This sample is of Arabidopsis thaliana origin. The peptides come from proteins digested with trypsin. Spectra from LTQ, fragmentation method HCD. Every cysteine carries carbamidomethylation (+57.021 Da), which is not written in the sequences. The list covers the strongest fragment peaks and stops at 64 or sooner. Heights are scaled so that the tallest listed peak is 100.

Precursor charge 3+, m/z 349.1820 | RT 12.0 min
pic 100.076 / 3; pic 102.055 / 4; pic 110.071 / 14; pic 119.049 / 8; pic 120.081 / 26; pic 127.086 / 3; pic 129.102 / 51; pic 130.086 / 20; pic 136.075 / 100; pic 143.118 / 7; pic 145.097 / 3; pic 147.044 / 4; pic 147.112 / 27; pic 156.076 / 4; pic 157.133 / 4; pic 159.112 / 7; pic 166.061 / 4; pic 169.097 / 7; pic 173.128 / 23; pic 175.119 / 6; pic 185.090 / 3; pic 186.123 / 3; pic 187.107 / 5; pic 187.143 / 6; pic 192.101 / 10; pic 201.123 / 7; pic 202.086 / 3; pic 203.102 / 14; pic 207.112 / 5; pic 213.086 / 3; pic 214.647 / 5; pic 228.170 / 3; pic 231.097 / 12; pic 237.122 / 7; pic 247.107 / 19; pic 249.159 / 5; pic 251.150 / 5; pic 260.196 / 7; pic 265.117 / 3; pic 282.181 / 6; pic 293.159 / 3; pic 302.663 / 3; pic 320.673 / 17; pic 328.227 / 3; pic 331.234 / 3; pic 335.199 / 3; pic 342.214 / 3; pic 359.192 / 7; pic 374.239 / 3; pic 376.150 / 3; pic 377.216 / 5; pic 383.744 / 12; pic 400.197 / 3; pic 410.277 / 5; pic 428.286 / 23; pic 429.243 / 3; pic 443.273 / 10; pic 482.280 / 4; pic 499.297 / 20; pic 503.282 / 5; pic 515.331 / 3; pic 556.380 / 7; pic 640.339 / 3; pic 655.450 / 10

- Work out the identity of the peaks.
  147.112 → y1+
260.196 → y2+
159.112 → y3++
374.239 → y4+
503.282 → y5+
640.339 → y6+
320.673 → y6++
377.216 → y7++
129.102 → y1-H2O+
130.086 → y1-NH3+
102.055 → a1+
265.117 → a2+
110.071 → immonium H
136.075 → immonium Y

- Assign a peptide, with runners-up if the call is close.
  {"EYIHEGGLK": "99%"}

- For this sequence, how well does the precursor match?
  From the calculated m/z, 349.1819, an error of +0.2 ppm follows.

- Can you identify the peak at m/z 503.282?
  Peak at m/z 503.282, assigned y5+: the last 5 residues (EGGLK), charge 1+.